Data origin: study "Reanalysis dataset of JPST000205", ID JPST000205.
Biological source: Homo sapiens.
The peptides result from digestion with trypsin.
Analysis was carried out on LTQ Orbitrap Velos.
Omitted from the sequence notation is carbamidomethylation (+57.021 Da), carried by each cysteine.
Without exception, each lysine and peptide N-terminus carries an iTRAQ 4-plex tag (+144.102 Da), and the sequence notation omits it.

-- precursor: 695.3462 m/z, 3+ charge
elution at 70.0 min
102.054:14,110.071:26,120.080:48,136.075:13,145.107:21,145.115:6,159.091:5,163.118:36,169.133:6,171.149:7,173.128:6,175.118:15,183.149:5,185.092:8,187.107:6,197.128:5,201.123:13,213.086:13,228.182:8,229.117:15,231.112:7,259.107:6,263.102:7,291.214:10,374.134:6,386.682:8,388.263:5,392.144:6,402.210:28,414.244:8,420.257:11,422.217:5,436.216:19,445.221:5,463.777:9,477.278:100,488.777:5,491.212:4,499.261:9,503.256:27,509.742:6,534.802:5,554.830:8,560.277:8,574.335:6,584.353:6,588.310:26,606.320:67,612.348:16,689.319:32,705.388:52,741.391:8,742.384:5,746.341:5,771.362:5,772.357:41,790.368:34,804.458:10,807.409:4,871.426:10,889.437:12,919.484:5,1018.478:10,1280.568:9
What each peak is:
| m/z | ion |
|---|---|
| 102.054 | immonium E |
| 120.080 | immonium F |
| 145.107 | tag ion |
| 173.128 | internal-TV-CO |
| 201.123 | internal-TV |
| 229.117 | internal-VE |
| 263.102 | internal-FD |
| 291.214 | y1 |
| 374.134 | internal-EFD-H2O |
| 392.144 | internal-EFD |
| 420.257 | y2 |
| 477.278 | y3 |
| 491.212 | internal-VEFD |
| 503.256 | b4 |
| 560.277 | b5 |
| 588.310 | y4-H2O |
| 606.320 | y4 |
| 689.319 | b6 |
| 705.388 | y5 |
| 772.357 | b7-H2O |
| 790.368 | b7 |
| 804.458 | y6 |
| 871.426 | b8-H2O |
| 889.437 | b8 |
| 919.484 | y7 |
| 1018.478 | b9 |
| 1280.568 | b11 |
Match: SVGDGETVEFDVVEGEK
Reliability: very high
Other possibilities: none
Modifications: only the fixed ones
Formula: C84[13C]6H142N20[15N]2O34
Error: -1.6 ppm
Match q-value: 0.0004
Residues the ladder does not order: S1-D4